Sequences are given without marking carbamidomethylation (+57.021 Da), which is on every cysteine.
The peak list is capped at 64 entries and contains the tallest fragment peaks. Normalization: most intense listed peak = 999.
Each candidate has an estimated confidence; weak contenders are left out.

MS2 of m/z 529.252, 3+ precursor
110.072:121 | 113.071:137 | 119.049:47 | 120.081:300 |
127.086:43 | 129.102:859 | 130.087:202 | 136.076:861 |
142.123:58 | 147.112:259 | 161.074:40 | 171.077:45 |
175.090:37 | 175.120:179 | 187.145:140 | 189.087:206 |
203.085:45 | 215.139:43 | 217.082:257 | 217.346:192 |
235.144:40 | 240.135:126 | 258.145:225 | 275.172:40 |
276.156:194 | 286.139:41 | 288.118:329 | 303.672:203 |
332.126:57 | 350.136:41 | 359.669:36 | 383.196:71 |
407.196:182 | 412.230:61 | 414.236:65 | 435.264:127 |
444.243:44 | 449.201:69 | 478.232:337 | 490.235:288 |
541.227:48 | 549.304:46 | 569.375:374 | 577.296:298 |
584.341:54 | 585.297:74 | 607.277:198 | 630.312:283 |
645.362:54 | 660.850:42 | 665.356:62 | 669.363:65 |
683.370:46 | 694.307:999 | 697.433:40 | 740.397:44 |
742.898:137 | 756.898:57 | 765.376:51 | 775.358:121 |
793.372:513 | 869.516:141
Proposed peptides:
1. SEKVGEYVSEAMEK (0.99)
Modified residues: none; Elemental formula: C67H108N16O26S; Monoisotopic mass: 1584.7341 Da; Matched intensity: 65%; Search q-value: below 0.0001; Protein: Chaperonin GroEL (groEL, Q8CWW6); Measured neutral mass: 1584.734 Da
Fragment matches:
y1-H2O 129.102
y1-NH3 130.087
imm. Y 136.076
y1 147.112
AM-CO internal 175.090
a2 189.087
AM internal 203.085
b2 217.082
y2-H2O 258.145
y2 276.156
VGE internal 286.139
SEA internal 288.118
EAM internal 332.126
GEY internal 350.136
y3 407.196
EKVG internal 414.236
b4 444.243
VGEY internal 449.201
y4 478.232
b9²⁺ 490.235
y5 607.277
b6 630.312
y6 694.307
a7 765.376
b7-H2O 775.358
b7 793.372

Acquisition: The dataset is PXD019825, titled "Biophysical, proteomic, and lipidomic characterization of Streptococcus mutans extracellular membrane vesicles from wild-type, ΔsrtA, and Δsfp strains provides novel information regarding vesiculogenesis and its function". Species of origin: Streptococcus mutans serotype C. Conditions of this sample: material: cytoplasmic membrane; medium: Terleckyj defined medium; genotype: wild type. Enzymatic digestion was performed using trypsin. The instrument was Q Exactive HF.